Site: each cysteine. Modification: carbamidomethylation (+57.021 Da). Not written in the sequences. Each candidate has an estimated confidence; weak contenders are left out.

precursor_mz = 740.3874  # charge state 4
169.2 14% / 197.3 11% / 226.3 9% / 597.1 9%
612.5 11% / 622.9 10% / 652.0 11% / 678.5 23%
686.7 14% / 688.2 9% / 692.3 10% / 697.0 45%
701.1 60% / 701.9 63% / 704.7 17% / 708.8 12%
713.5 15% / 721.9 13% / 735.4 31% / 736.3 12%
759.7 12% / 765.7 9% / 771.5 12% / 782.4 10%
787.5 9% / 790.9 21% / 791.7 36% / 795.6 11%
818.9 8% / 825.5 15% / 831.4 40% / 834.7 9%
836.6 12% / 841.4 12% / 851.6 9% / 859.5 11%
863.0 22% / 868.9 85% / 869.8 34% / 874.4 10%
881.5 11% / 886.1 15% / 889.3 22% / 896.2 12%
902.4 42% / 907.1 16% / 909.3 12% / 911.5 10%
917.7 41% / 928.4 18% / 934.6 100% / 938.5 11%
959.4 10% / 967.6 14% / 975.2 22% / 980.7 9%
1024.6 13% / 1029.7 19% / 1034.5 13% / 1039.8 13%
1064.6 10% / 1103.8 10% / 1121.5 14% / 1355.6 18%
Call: SAPVLNTAKQDGPVPKPHSVSLNDTETR
Assignment confidence: high, 99%
Other candidates: none
Elemental formula: C126H208N38O44; Calculated mass: 2957.5207 Da; Precursor error: -0.1 ppm; Intensity explained: 37%; Taxon: Pogona vitticeps; Residues whose order the peaks leave open: S1-A2, P3-V4, L5-T7, A8-Q10, G12-V14, P15-K16, P17-H18, V20-S21, N23-R28
Peak identities: 678.5 -> y12(2+); 704.7 -> b21(3+); 735.4 -> y6; 736.3 -> y6+i; 759.7 -> y21(3+); 790.9 -> y14(2+); 831.4 -> y23(3+) or y7-17; 868.9 -> y24(3+); 889.3 -> y16(2+) or b26-18(3+); 917.7 -> y17(2+); 934.6 -> y26(3+); 975.2 -> y18(2+); 1034.5 -> y9; 1121.5 -> y10; 1355.6 -> y12

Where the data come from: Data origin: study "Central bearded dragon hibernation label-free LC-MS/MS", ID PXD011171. The sample was prepared from Pogona vitticeps. The study profiles transcriptome and proteome changes across the hibernation season in a reptile, the central bearded dragon. Brain, heart and skeletal muscle were taken from three male animals per time point; proteomics compared late hibernation with 2 months post-arousal using label-free quantification. Digestion enzyme: trypsin. These spectra were measured on Orbitrap Fusion Lumos. Fragment m/z values are accurate only to about 0.5.